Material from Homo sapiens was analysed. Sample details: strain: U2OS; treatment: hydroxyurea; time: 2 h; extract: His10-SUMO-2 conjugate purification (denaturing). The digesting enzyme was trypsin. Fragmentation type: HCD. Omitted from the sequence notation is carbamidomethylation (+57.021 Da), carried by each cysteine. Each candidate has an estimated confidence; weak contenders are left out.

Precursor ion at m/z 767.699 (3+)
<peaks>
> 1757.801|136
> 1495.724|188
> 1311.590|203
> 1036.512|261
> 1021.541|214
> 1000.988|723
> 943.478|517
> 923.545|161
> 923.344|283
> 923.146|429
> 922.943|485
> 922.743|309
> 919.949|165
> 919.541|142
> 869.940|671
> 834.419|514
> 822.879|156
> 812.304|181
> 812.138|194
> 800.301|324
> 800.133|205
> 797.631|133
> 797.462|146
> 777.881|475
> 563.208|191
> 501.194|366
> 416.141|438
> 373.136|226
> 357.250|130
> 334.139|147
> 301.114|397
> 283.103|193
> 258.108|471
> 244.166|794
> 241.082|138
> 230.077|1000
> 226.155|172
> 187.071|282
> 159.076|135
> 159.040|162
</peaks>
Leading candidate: (+43.01)-DAADFAICMHAGRLDEQLPK
Est. probability: 90%
PTMs: carbamylation on the N-terminus
Share of listed intensity explained: 63%
Cleavages seen: 9 of 19
Protein match: E3 SUMO-protein ligase ZNF451 (ZNF451, Q9Y4E5)
Protein's organism: Homo sapiens
Observed mass: 2300.075 Da
Identified fragments: b1 at 159.040, internal AD-CO at 159.076, internal AD at 187.071, y2-H2O at 226.155, b2 at 230.077, y2 at 244.166, internal EQ at 258.108, b3-H2O at 283.103, b3 at 301.114, internal ADF at 334.139, y3 at 357.250, internal DEQ at 373.136, b4 at 416.141, b5 at 563.208, y13^2 at 777.881, y14^2 at 834.419, y15^2 at 869.940, y16^2 at 943.478, y17^2 at 1000.988, y18^2 at 1036.512